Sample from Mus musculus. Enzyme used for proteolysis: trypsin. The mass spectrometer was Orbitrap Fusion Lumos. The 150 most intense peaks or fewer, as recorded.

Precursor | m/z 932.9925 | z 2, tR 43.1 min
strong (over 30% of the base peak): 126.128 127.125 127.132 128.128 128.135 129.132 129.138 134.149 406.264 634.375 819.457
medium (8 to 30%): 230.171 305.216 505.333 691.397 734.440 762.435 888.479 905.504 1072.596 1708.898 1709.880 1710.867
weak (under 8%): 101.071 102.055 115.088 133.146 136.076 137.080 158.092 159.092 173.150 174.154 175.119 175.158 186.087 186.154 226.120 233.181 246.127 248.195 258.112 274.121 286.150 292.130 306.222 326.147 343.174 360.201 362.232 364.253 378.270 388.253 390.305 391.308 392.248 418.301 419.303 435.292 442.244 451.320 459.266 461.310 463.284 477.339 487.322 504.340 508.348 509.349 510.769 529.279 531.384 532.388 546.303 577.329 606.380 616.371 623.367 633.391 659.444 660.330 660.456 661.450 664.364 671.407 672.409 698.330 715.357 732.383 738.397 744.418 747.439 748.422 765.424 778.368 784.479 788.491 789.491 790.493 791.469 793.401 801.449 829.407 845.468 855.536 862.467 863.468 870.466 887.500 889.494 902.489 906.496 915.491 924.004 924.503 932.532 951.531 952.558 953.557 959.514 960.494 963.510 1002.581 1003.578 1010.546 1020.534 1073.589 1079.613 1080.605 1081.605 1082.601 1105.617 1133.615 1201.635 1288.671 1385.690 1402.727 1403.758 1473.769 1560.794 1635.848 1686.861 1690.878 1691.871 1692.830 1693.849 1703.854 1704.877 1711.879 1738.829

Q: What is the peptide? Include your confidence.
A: (+304.21)-SANSELGGIWSVGQR
Match confidence: strong, 90%

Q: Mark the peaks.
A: 134.149 is reporter ion; 128.128 is reporter ion; 127.125 is reporter ion; 128.135 is reporter ion; 129.138 is reporter ion; 127.132 is reporter ion; 129.132 is reporter ion; 126.128 is reporter ion; 888.479 is b6-H2O+; 305.216 is whole tag; 1072.596 is y10+; 1020.534 is b8+; 959.514 is y9+; 793.401 is b5+; 175.119 is y1+; 392.248 is b1+; 133.146 is reporter ion; 1133.615 is b9+; 1288.671 is y12+; 732.383 is y6+; 546.303 is y5+; 906.496 is b6+; 1473.769 is y14+; 577.329 is b3+; 1402.727 is y13+; 159.092 is immonium W; 664.364 is b4+; 902.489 is y8+; 463.284 is b2+; 360.201 is y3+; 715.357 is y6-NH3+; 1201.635 is y11+; 101.071 is immonium Q; 924.503 is prec-H2O++ isotope; 1385.690 is y13-NH3+; 459.266 is y4+; 343.174 is y3-NH3+; 963.510 is b7+; 924.004 is prec-H2O++; 845.468 is y7+; 1690.878 is b14+; 442.244 is y4-NH3+; 1105.617 is a9+; 102.055 is immonium E; 364.253 is a1+; 529.279 is y5-NH3+; 435.292 is a2+; 158.092 is y1-NH3+; 306.222 is whole tag isotope; 286.150 is y2-NH3+
Likely interfering peptide: (+304.21)-ILQEYQVQYTPQGDSDDGK(+304.21) [z=3] - 451.320 is y1+; 508.348 is y2+; 531.384 is b2+; 659.444 is b3+; 738.397 is y4+; 788.491 is b4+; 1079.613 is b6+